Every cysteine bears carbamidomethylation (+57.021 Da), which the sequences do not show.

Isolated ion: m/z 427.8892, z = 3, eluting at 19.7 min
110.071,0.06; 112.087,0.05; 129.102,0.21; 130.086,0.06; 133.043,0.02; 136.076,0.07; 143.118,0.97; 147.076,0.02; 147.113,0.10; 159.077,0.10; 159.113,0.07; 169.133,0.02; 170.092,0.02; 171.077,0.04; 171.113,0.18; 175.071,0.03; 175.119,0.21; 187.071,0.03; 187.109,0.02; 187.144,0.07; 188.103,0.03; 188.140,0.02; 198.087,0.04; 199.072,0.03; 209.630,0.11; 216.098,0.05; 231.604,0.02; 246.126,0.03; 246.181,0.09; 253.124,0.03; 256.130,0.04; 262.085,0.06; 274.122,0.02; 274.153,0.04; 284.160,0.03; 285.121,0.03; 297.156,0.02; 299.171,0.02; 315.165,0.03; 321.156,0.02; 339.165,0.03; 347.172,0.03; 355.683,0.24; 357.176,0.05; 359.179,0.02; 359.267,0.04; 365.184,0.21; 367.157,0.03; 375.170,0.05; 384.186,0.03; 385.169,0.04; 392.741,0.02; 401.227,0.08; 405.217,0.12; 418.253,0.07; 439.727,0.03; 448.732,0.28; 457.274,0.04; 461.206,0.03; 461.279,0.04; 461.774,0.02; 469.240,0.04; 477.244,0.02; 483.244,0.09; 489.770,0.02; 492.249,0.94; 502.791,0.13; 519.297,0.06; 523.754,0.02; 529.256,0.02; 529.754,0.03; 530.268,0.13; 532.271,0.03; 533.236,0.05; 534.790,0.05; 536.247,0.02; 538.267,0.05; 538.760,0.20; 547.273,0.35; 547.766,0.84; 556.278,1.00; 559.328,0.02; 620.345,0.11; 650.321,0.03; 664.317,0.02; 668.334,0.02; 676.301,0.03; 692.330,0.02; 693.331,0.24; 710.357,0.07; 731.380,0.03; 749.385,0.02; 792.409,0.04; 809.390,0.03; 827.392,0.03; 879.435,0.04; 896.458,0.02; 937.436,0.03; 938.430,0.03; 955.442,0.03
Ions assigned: 175.119 y1, 418.253 y3, 209.630 y3²⁺, 274.153 y4²⁺, 710.357 y5, 355.683 y5²⁺, 405.217 y6²⁺, 896.458 y7, 448.732 y7²⁺, 492.249 y8²⁺, 556.278 y9²⁺, 171.113 b2, 299.171 b3, 401.227 y3-NH3, 530.268 y4-NH3, 693.331 y5-NH3, 347.172 y5-NH3²⁺, 879.435 y7-NH3, 439.727 y7-H2O²⁺, 483.244 y8-H2O²⁺, 547.273 y9-H2O²⁺, 547.766 y9-NH3²⁺, 143.118 a2, 147.076 internal SS-CO, 159.113 internal SV-CO, 175.071 internal SS, 187.109 internal SV, 188.103 internal QS-CO, 198.087 internal QS-H2O, 216.098 internal QS, 536.247 internal YESR, 112.087 Imm-R-NH3, 136.076 Imm-Y
Sequence: GLQSSVYESRR
Assignment confidence: 99%
Mods: none; Chemical formula: C53H88N18O19; Precursor mass error: -1.2 ppm; Order not fixed by the main ion series: G1-L2, S9-R10

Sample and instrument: Experimental condition: run type: standard. Note that fragmentation was by HCD. Source: synthetic peptides.